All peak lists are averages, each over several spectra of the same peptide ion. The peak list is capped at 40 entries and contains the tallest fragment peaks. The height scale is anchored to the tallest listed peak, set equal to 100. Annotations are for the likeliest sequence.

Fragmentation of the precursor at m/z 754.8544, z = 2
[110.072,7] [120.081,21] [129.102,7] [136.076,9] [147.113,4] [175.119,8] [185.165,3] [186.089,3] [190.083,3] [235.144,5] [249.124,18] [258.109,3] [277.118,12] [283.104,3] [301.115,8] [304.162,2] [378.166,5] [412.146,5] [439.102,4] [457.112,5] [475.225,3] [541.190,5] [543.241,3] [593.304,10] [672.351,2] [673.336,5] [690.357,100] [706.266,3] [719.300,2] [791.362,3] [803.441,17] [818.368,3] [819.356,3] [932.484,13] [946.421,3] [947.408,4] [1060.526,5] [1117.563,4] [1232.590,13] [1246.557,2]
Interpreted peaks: 175.12 [y1], 593.30 [y5], 690.36 [y6], 803.44 [y7], 932.48 [y8], 1117.56 [y10], 1232.59 [y11], 277.12 [b2], 706.27 [b6], 819.36 [b7], 672.35 [y6-H2O], 673.34 [y6-NH3], 249.12 [a2], 791.36 [a7], 186.09 [int. GQ], 258.11 [int. QE], 301.12 [int. N(+0.98)GQ], 120.08 [Imm-F], 136.08 [Imm-Y]
Peptide: FEN(+0.98)GQELPPGTYR
Estimated probability: 99%
Other contenders: none
Molecular formula: C67H97N17O23; Monoisotopic mass: 1507.6943 Da; Matched intensity: 75%; Bonds covered: 7 of 12

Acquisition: Biological source: Escherichia coli. Ion dissociation was performed by HCD.